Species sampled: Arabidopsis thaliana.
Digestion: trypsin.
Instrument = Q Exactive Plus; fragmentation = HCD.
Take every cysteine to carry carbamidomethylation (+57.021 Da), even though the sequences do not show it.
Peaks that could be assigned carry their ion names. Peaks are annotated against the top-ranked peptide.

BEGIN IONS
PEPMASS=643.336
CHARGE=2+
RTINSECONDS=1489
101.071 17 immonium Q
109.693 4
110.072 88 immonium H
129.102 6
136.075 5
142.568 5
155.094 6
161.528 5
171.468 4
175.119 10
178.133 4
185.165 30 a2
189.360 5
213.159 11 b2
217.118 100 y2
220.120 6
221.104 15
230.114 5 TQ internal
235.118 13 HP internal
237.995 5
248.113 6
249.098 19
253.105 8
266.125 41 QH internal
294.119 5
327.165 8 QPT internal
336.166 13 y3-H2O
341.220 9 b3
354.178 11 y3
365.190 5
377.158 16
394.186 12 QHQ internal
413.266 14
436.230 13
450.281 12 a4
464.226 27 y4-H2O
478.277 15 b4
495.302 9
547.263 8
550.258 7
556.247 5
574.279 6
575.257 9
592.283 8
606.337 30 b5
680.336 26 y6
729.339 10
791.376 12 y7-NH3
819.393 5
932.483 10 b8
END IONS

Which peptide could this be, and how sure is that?
LVQHQPTQHPT
Chance of being right: 0.99